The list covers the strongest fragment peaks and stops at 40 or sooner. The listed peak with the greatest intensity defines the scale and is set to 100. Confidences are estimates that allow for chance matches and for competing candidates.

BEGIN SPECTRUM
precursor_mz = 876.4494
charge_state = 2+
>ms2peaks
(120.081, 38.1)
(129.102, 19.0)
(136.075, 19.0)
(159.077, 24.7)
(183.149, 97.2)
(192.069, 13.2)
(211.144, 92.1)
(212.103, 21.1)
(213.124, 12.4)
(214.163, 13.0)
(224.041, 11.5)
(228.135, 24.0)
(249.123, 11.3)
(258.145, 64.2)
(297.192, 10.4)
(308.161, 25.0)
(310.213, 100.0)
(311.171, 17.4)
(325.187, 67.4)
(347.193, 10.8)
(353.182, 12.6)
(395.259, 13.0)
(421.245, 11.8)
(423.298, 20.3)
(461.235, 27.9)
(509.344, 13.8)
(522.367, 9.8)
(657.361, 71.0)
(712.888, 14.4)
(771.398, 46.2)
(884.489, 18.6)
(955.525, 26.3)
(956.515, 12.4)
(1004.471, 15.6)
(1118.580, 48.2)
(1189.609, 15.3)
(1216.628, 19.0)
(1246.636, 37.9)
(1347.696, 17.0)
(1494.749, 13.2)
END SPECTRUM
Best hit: TGVFTGAYAINPVNGE[Methyl]K
Confidence: strong, 90%
Could also be: nothing close
Modifications: methylation on E16; Calculated mass: 1750.8890 Da; Mass error: -2.7 ppm; Bonds covered: 12 of 16; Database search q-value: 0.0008; Source protein: Leucine--tRNA ligase (leuS, P36430); Location: 301-317; Stretches of unproven order: T1-G2, P12-V13, G15-K17
Explained peaks: 347.19: y(3)+; 461.24: y(4)+; 657.36: y(6)+; 771.40: y(7)+; 884.49: y(8)+; 955.53: y(9)+; 1118.58: y(10)+; 1189.61: y(11)+; 1246.64: y(12)+; 1347.70: y(13)+; 1494.75: y(14)+; 159.08: b(2)+; 258.15: b(3)+; 129.10: y(1)-H2O+; 212.10: NP internal; 228.14: IN internal; 249.12: FT internal; 311.17: NPV internal; 325.19: INP internal; 120.08: imm(F); 136.08: imm(Y)

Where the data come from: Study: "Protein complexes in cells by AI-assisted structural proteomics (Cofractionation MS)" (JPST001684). This one is from Bacillus subtilis subsp. subtilis str. 168. Experimental condition: strain: 168. Proteolysis: trypsin. The instrument was Q Exactive.